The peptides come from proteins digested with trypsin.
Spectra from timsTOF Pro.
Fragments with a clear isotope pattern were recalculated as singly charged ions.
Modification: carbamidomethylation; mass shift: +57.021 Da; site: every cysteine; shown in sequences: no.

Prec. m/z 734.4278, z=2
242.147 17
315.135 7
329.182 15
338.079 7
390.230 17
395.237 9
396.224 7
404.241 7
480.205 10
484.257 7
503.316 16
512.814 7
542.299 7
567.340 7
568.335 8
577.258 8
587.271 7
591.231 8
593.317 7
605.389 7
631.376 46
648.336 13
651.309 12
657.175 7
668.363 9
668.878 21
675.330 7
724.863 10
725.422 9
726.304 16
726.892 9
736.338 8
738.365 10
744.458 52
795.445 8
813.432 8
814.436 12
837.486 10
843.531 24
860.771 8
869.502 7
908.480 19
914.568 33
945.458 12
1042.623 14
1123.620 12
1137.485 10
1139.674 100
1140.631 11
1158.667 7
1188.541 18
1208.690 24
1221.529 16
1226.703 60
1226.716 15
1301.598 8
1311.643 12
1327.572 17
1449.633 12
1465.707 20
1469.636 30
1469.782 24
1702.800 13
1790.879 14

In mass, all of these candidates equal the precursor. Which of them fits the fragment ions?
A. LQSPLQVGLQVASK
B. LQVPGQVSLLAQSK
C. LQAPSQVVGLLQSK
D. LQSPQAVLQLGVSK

D fits best. Matched ions (b and y): 5 for A, 2 for B, 4 for C and 12 for D.

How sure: confident, 99%
Peaks accounted for: 1139.674 (y11), 744.458 (y7), 631.376 (y6), 914.568 (y9), 1208.690 (y12-H2O), 843.531 (y8), 668.878 (y13-H2O(2+)), 242.147 (b2), 390.230 (y4), 503.316 (y5), 1226.716 (y12), 329.182 (b3), 1042.623 (y10), 837.486 (b8), 725.422 (precursor-H2O(2+)), 396.224 (internal-PQAV), 512.814 (y10-H2O(2+))